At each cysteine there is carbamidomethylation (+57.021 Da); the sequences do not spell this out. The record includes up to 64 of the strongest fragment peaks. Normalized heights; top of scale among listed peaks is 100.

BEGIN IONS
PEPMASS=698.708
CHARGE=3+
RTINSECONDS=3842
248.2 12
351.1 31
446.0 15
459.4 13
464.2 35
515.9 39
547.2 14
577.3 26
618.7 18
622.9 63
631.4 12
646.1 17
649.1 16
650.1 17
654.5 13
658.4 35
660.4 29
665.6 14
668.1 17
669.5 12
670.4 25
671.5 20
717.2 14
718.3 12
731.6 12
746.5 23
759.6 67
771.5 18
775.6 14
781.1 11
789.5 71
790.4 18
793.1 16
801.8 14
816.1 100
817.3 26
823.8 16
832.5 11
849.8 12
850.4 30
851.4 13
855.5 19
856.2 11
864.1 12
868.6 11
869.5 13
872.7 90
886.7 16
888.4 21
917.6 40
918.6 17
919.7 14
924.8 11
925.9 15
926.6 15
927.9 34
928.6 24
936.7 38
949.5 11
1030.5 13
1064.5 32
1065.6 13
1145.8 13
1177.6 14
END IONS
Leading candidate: [+27.9949]-GHQLLSADVDIKELAVETK - 85%
Chemical formula: C91H152N24O32
Intensity explained: 57%
Backbone bonds with an ion: 12 of 18
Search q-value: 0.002
Peak assignments: 248.2 = y2 +TK, 547.2 = y5 +AVE, 660.4 = y6 +L, 789.5 = y7 +E, 917.6 = y8 +K, 459.4 = y8 2+, 1030.5 = y9 +I, 515.9 = y9 2+, 1145.8 = y10 +D, 622.9 = y11 2+ +V, 759.6 = y14 2+ +SAD, 816.1 = y15 2+ +L, 872.7 = y16 2+ +L, 936.7 = y17 2+ +Q, 351.1 = b3 +[+27.9949]-GHQ, 464.2 = b4 +L, 577.3 = b5 +L, 850.4 = b8 +SAD, 949.5 = b9 +V, 1064.5 = b10 +D, 1177.6 = b11 +I, 790.4 = y7 isotope, 851.4 = b8 isotope, 918.6 = y8 isotope, 1065.6 = b10 isotope

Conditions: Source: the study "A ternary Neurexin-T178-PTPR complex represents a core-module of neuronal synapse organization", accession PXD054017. Species in the dataset: Mus musculus and Rattus norvegicus. Experimental condition: material: brain membrane fraction; treatment: affinity purification with anti-TAFA1; method: Orbitrap Elite, CID top10. Protein digestion was performed with trypsin. Tandem mass spectra were obtained by CID. Fragments were measured at unit resolution, so match them within 0.5 m/z.